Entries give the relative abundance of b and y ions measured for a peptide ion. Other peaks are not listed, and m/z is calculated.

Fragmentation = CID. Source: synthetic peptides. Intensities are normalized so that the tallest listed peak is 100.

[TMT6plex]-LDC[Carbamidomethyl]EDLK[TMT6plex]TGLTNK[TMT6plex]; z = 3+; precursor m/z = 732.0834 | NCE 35
666.9344=100% [y8 2+]
717.3892=49% [b8 2+]
862.5195=44% [y6]
868.9845=31% [y11 2+]
704.4504=28% [y4]
458.2812=22% [b2]
376.2757=21% [y1]
724.4479=13% [y9 2+]
610.3923=11% [y7 2+]
788.9692=10% [y10 2+]
802.4419=10% [b10 2+]
926.4980=9% [y12 2+]
490.3187=8% [y2]
591.3663=8% [y3]
909.9872=8% [b12 2+]
975.4655=8% [b6]
747.3544=7% [b4]
618.3119=6% [b3]
343.2543=5% [b1]
761.4719=4% [y5]
745.8999=2% [b9 2+]
852.9658=2% [b11 2+]
1219.7775=2% [y7]

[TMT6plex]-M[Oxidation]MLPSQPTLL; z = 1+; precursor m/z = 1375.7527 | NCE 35
933.4735=100% [b6]
1244.6581=68% [b9]
621.3301=65% [b3]
755.4298=30% [y7]
1131.5740=19% [b8]
805.4150=11% [b5]
868.5139=9% [y8]
508.2461=8% [b2]
999.5543=6% [y9]
443.2864=1% [y4]

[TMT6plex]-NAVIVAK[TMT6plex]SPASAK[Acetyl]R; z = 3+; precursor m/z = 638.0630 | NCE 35
869.5350=100% [b13 2+]
784.9879=77% [y13 2+]
671.3835=71% [y6]
577.8867=64% [b7 2+]
514.3187=62% [b3]
758.4155=56% [y7]
621.4027=53% [b8 2+]
749.4694=53% [y12 2+]
699.9351=42% [y11 2+]
415.2502=40% [b2]
627.4027=38% [b4]
593.8589=33% [y9 2+]
726.4711=31% [b5]
344.2131=28% [b1]
748.9637=26% [b11 2+]
705.4477=20% [b10 2+]
797.5082=19% [b6]
558.3403=17% [y8 2+]
643.3931=17% [y10 2+]
416.2616=13% [y3]
1186.7106=10% [y9]
503.2936=9% [y4]
345.2245=8% [y2]
574.3307=8% [y5]
1285.7789=8% [y10]
1115.6735=7% [y8]
1241.7982=6% [b8]
669.9291=4% [b9 2+]
1398.8630=3% [y11]
1154.7661=2% [b7]

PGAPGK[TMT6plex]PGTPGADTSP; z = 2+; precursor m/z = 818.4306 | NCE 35
760.8990=100% [b15 2+]
666.8591=77% [b13 2+]
705.8749=76% [y13 2+]
737.4507=74% [b6]
992.5726=58% [b9]
899.4105=47% [y10]
644.2886=40% [y7]
717.3829=24% [b14 2+]
769.9042=20% [y15 2+]
741.3935=16% [y14 2+]
745.3363=8% [y8]
891.5250=7% [b8]
545.3163=6% [b10 2+]
609.3456=6% [b12 2+]
573.8271=5% [b11 2+]
496.7899=3% [b9 2+]
547.2358=3% [y6]
1217.6840=3% [b12]
628.8378=2% [y11 2+]
802.3577=2% [y9]
1256.6685=2% [y11]
1332.7109=2% [b13]
1481.7798=2% [y14]
834.5035=1% [b7]
1089.6254=1% [b10]
1146.6469=1% [b11]

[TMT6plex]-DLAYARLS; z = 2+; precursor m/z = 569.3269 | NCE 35
460.2636=100% [b6 2+]
516.8056=51% [b7 2+]
345.1971=31% [b1]
793.4567=29% [y7]
692.3817=20% [b4]
529.3184=18% [b3]
446.2722=16% [y4]
763.4188=14% [b5]
680.3726=11% [y6]
458.2812=10% [b2]
609.3355=8% [y5]
375.2350=3% [y3]
219.1339=2% [y2]
919.5199=2% [b6]

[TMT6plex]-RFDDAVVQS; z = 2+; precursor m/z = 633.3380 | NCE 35
580.8167=100% [b8 2+]
516.7874=37% [b7 2+]
1032.5675=25% [b7]
933.4991=18% [b6]
467.2532=16% [b6 2+]
382.2004=15% [b4 2+]
763.3936=15% [b4]
648.3667=11% [b3]
417.7190=9% [b5 2+]
503.2824=9% [y5]
618.3093=7% [y6]
834.4307=5% [b5]
234.1084=4% [y2]
333.1768=3% [y3]
386.2713=2% [b1]
533.3397=2% [b2]